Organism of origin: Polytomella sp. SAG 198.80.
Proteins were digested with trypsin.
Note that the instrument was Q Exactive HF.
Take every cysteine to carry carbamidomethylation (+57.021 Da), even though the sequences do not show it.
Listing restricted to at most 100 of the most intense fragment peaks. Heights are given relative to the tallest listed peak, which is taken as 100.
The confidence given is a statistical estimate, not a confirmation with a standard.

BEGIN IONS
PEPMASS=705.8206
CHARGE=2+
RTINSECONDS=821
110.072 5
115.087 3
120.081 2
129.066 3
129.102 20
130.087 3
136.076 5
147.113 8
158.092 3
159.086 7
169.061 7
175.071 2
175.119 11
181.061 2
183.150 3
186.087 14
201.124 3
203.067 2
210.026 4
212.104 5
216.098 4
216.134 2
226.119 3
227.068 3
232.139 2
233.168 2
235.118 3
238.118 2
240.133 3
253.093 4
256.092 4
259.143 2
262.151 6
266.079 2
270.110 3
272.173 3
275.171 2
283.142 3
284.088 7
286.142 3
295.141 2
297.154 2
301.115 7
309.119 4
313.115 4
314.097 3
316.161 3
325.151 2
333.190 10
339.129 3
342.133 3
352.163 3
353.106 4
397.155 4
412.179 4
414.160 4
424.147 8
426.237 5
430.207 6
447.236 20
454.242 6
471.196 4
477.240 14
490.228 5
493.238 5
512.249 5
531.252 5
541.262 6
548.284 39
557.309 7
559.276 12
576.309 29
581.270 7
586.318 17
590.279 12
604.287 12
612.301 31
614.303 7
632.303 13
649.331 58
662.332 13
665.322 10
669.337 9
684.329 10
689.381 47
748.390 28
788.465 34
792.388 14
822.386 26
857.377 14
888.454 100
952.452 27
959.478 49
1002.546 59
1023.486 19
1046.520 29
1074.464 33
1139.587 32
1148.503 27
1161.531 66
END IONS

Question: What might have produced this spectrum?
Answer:
1. GQDSAGM[Oxidation]VTTNWK, 99%

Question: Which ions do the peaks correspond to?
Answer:
mz,ion
147.113,y1
333.190,y2
447.236,y3
548.284,y4
649.331,y5
748.390,y6
952.452,y8
1023.486,y9
512.249,y9^2
186.087,b2
301.115,b3
129.102,y1-H2O
130.087,y1-NH3
316.161,y2-NH3
430.207,y3-NH3
531.252,y4-NH3
632.303,y5-NH3
888.454,y8-CH4SO
1046.520,y10-CH4SO
169.061,b2-NH3
284.088,b3-NH3
158.092,a2
216.098,int(SAG)

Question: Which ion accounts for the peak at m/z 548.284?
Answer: It is y4 at m/z 548.284: the last 4 residues (TNWK), charge 1+.